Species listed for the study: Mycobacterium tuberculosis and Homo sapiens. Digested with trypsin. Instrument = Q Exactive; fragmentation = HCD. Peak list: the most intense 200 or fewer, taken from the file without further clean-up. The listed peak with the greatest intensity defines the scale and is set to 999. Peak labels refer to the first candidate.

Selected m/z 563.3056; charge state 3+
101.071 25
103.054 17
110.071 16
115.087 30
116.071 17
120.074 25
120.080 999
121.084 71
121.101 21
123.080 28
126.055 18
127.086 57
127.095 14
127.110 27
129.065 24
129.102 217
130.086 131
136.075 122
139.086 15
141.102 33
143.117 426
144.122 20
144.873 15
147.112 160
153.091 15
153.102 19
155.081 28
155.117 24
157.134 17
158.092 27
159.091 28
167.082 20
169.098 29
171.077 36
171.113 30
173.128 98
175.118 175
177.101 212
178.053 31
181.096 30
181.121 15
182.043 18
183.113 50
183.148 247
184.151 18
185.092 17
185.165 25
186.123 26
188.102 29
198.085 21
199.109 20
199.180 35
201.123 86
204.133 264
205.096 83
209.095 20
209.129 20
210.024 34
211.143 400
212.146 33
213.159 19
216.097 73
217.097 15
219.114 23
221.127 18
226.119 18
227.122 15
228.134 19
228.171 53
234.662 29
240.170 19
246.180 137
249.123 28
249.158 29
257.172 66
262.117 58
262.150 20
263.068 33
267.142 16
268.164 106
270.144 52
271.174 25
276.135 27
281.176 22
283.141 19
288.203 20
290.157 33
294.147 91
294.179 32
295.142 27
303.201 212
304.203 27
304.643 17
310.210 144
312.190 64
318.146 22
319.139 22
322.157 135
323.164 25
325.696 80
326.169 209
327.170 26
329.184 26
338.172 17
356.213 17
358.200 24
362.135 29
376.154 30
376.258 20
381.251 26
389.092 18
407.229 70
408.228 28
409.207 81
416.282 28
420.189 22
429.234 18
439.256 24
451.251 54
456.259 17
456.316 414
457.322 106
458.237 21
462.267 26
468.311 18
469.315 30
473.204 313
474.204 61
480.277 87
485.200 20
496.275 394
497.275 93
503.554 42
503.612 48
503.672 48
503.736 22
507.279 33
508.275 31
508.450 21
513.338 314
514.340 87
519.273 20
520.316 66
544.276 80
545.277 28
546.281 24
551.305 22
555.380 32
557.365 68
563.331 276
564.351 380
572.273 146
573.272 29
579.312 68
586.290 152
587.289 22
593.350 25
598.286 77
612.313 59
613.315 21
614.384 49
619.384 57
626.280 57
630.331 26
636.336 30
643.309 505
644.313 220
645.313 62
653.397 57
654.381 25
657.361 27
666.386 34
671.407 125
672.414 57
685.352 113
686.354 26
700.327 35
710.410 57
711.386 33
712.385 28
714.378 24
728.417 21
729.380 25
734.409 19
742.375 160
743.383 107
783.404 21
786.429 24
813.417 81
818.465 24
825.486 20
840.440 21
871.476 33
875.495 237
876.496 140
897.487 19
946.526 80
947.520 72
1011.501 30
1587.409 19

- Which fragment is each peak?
  147.112 (y1), 246.180 (y2), 456.316 (y4), 557.365 (y5), 671.407 (y6), 818.465 (y7), 875.495 (y8), 946.526 (y9), 171.113 (b1), 268.164 (b2), 381.251 (b3), 496.275 (b4), 643.309 (b5), 742.375 (b6), 813.417 (b7), 129.102 (y1-H2O), 130.086 (y1-NH3), 228.171 (y2-H2O), 653.397 (y6-H2O), 654.381 (y6-NH3), 579.312 (b5-CH4SO), 143.117 (a1), 240.170 (a2), 714.378 (a6), 228.134 (int. VAG), 276.135 (int. AGF), 294.179 (int. TPL-H2O), 310.210 (int. PLV), 312.190 (int. TPL), 318.146 (int. M(ox)VA), 319.139 (int. GFN), 326.169 (int. PLD), 362.135 (int. DM(ox)V), 376.154 (int. LDM(ox)), 420.189 (int. GFNT), 473.204 (int. PLDM(ox)), 572.273 (int. PLDM(ox)V), 120.080 (imm. F), 121.084 (imm. F iso1), 144.122 (a1 iso1), 327.170 (int. PLD iso1), 457.322 (y4 iso1), 474.204 (int. PLDM(ox) iso1), 497.275 (b4 iso1), 573.272 (int. PLDM(ox)V iso1), 644.313 (b5 iso1), 645.313 (b5 iso2), 672.414 (y6 iso1), 743.383 (b6 iso1), 876.496 (y8 iso1)

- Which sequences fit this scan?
  (cam)-IPLDM(ox)VAGFNTPLVK [85%]; none of these [15%]

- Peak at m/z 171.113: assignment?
  The m/z 171.113 peak is b1, meaning the first residue (I), charge 1+.

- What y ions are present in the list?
  y1, y2, y4, y5, y6, y7, y8 and y9.